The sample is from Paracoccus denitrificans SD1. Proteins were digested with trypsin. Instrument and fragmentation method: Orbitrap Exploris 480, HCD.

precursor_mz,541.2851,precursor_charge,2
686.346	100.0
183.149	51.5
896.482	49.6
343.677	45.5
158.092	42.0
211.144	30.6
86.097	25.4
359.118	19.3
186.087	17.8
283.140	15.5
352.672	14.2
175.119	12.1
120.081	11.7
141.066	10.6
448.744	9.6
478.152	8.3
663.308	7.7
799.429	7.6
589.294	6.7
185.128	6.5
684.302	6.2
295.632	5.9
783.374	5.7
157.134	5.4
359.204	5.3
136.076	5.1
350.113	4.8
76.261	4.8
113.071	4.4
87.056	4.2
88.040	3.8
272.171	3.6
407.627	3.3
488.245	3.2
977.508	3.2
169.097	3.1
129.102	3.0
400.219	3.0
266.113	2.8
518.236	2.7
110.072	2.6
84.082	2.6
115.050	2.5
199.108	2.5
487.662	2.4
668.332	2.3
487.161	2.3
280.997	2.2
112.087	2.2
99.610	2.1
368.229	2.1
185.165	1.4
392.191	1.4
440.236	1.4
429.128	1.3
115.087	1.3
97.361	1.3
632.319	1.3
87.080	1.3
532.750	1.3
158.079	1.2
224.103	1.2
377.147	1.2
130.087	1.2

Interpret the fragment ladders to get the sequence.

Taking the precursor at m/z 541.2851 with its charge of 2+, we get a neutral mass of 1080.556 Da.

y series, read from the C-terminus, starting from water plus a proton (19.018):
y1 175.119: +156.101 = R
y2 272.171: +97.052 = P
y3 359.204: +87.033 = S
y4 488.245: +129.041 = E
y5 589.294: +101.049 = T
y6 686.346: +97.052 = P
y7 799.429: +113.083 = L/I
y8 896.482: +97.053 = P
What remains between the final y ion and the whole peptide (MH+)? 185.08 = a mass that would fit A + N, or G + Q

b ions: N-terminus first, starting mass one proton (1.007):
b2 186.087: +185.080 = a mass that would fit A + N, or G + Q
b3 283.140: +97.053 = P

Partial sequence: [gap 185.080]PLPTESPR. Read L as L or I.

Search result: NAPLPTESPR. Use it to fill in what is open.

185.080 = NA (calculated 185.080)
The peptide's calculated mass is 1080.556 Da.

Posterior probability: 99%
Fragment assignments:
175.119: y1 +R
272.171: y2 +P
359.204: y3 +S
488.245: y4 +E
589.294: y5 +T
686.346: y6 +P
343.677: y6(2+)
799.429: y7 +L
400.219: y7(2+)
896.482: y8 +P
448.744: y8(2+)
186.087: b2 +NA
283.140: b3 +P
668.332: y6-18
440.236: y8-17(2+)
266.113: b3-17
87.056: a1
158.092: a2
169.097: int. AP
183.149: int. PL-28
199.108: int. PT
211.144: int. PL
86.097: immonium L/I
112.087: immonium R-17